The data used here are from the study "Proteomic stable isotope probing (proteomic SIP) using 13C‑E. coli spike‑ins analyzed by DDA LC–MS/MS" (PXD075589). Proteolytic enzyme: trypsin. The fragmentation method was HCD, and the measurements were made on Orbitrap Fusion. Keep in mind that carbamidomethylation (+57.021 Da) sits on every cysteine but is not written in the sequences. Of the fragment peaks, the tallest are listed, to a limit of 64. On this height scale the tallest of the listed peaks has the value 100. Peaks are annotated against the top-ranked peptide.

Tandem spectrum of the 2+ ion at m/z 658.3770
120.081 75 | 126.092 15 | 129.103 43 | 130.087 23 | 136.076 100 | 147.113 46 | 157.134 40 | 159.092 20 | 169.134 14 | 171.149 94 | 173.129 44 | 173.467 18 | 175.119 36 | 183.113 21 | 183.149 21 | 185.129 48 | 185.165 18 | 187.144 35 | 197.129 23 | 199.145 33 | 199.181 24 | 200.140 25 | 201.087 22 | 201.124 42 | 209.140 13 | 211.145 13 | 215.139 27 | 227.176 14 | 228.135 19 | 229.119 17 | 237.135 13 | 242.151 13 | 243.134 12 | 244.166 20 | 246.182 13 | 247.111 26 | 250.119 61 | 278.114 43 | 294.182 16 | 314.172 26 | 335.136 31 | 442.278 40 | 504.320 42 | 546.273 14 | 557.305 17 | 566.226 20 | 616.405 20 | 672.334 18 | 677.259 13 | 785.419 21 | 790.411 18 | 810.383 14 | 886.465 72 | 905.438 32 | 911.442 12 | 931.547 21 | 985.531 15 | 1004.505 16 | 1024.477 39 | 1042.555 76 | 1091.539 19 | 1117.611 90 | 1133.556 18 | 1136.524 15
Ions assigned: y1 +K = 147.113, y2 +V = 246.182, y6 = 616.405, y9 +DTV = 931.547, y11 +GE = 1117.611, b2 +VV = 199.145, y1-H2O = 129.103, y1-NH3 = 130.087, a2 = 171.149
Likeliest peptide: VVGEDTVTGLVVK
Certainty: 90%
Formula: C58H102N14O20
Error: -0.0 ppm
Matched intensity: 20%
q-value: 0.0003
Measured neutral mass: 1314.739 Da